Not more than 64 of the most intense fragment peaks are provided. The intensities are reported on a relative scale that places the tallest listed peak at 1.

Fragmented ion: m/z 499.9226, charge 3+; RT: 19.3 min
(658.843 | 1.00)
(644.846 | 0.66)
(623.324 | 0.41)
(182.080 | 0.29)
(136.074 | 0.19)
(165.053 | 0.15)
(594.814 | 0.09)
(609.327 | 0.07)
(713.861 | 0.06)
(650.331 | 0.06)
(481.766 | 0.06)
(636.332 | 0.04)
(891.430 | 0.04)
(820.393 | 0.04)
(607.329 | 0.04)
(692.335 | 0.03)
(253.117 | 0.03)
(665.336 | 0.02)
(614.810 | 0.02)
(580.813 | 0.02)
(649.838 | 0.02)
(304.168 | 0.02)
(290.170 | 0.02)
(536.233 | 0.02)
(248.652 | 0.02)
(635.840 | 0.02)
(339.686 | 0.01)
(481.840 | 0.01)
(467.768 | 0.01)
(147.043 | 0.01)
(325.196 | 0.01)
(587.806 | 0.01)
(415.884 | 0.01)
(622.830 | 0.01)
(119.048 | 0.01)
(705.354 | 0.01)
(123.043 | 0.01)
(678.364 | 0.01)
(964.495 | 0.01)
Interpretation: APRPGQAQRPEGAY (confidence 0.99)
Calculated mass: 1496.7484 Da; Bonds covered: 10 of 13; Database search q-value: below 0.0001; Precursor neutral mass: 1496.746 Da
Interpreted peaks:
* 182.080 = y1
* 253.117 = y2
* 536.233 = y5
* 692.335 = y6
* 820.393 = y7
* 891.430 = y8
* 665.336 = y12++
* 713.861 = y13++
* 325.196 = b3
* 607.329 = b6
* 304.168 = b6++
* 678.364 = b7
* 339.686 = b7++
* 481.766 = b9++
* 594.814 = b11++
* 623.324 = b12++
* 658.843 = b13++
* 705.354 = y13-NH3++
* 614.810 = b12-NH3++
* 649.838 = b13-H2O++
* 650.331 = b13-NH3++
* 136.074 = imm. Y

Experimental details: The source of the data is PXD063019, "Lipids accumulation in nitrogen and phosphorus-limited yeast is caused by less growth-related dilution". The study covers Yarrowia lipolytica and Rhodotorula toruloides. Sample details: strain: IFO0880; material: cells; method: label-free data-dependent acquisition, Orbitrap Fusion Lumos. Proteolysis was carried out with trypsin. Fragmentation was done with HCD.